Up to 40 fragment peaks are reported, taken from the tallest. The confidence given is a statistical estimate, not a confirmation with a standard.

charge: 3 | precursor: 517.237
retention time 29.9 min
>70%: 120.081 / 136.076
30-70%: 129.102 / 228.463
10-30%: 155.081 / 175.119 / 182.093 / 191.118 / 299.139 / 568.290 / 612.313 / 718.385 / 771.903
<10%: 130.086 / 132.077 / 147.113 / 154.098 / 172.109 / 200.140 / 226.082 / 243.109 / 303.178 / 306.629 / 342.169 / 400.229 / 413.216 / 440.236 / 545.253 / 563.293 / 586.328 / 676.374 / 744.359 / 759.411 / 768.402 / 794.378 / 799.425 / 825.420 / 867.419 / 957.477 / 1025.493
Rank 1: AFNQSACLM[+15.9949]QHQR
Confidence: fairly confident
PTMs: oxidation on M9
Calculated mass: 1548.6926 Da
Bond coverage: 5 of 12
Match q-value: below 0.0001
Source protein: Zinc finger protein 501 (ZNF501, Q96CX3)
Residues: 170-182
Species: Homo sapiens
Order not shown by the fragments: A1-Q4, S5-M9
Interpreted peaks:
ion	m/z
F immonium	120.081
y1	175.119
a2	191.118
y2	303.178
y3	440.236
y9++	545.253
y4	568.290
y9-CH4SO	1025.493

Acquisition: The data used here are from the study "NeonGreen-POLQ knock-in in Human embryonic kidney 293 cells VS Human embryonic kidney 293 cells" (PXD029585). The biological source of the sample is Homo sapiens. Sample details: strain: HEK-293T; material: nuclear extract; extract: mNeonGreen-Trap immunoprecipitation. Cleaved with trypsin. Fragmentation: HCD; instrument: Orbitrap Exploris 480.